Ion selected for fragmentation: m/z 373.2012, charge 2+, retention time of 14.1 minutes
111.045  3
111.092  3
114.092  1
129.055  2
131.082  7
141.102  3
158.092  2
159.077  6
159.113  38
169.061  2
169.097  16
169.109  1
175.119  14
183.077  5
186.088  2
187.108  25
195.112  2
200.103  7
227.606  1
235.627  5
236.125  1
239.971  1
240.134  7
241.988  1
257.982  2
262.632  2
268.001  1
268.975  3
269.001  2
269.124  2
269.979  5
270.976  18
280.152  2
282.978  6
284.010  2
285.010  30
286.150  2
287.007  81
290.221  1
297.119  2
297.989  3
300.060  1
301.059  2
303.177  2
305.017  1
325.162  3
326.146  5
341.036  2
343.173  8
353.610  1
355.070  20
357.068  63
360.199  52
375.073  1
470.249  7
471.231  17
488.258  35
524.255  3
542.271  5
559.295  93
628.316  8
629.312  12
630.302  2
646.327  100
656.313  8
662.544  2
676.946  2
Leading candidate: VSAQGQR
ID confidence: 0.99
Elemental formula: C29H52N12O11
Monoisotopic mass: 744.3879 Da
Error: -0.0 ppm
Share of listed intensity explained: 59%
Bond coverage: 6 of 6
Source protein: Apoptosis facilitator Bcl-2-like protein 14 (BCL2L14, Q9BZR8)
Protein positions: 112-118
Taxon: Homo sapiens
Labelled peaks: 646.327 is y6, 559.295 is y5, 360.199 is y3, 159.113 is a2, 488.258 is y4, 187.108 is b2, 471.231 is y4-NH3, 169.097 is b2-H2O, 175.119 is y1, 628.316 is y6-H2O, 343.173 is y3-NH3, 240.134 is b3-H2O, 200.103 is internal-AQ, 470.249 is y4-H2O, 131.082 is internal-SA-CO, 159.077 is internal-SA, 542.271 is y5-NH3, 186.088 is internal-QG, 280.152 is y5++, 303.177 is y2, 158.092 is y1-NH3, 286.150 is y2-NH3

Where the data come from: The sample is from Homo sapiens. Enzymatic digestion was performed using trypsin. The fragments were produced by HCD.